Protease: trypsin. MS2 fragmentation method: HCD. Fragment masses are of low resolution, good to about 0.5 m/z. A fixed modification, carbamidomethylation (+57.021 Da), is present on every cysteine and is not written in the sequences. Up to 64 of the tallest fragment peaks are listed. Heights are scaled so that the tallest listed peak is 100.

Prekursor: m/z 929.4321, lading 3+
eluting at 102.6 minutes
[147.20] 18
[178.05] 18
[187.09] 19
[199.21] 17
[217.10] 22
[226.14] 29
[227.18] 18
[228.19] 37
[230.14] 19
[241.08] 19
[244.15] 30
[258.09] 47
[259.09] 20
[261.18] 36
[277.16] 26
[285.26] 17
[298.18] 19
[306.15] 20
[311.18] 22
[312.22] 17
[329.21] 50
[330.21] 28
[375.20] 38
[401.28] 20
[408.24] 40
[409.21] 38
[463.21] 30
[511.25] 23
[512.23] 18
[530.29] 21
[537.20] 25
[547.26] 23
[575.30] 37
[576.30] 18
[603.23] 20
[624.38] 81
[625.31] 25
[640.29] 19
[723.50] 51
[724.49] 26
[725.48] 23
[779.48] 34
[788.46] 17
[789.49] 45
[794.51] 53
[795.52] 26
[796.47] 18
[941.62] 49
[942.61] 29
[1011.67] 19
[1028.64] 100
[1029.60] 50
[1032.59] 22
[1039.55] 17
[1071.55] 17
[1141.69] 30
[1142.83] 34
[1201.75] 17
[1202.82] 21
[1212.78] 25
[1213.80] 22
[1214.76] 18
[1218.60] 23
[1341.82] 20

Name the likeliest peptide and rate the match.
GGLM[Oxidation]EADVNEEGVQEALSFAVSEFNK - near certain

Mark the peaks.
147.20 → y1
228.19 → b3
261.18 → y2
375.20 → b4
408.24 → y3
575.30 → b6
576.30 → b6 isotope
624.38 → y5
625.31 → y5 isotope
723.50 → y6
724.49 → y6 isotope
789.49 → b8
794.51 → y7
795.52 → y7 isotope
941.62 → y8
1028.64 → y9
1029.60 → y9 isotope
1032.59 → b10 or b20++
1141.69 → y10
1212.78 → y11
1213.80 → y11 isotope
1218.60 → b12
1341.82 → y12

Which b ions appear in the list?
b3, b4, b6, b8 and b12.

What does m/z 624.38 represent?
m/z 624.38 is identified as y5, representing the last 5 residues (SEFNK), charge 1+.

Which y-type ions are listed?
y1, y2, y3, y5, y6, y7, y8, y9, y10, y11 and y12.

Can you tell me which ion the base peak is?
m/z 1028.64 is y9: the last 9 residues (SFAVSEFNK), charge 1+.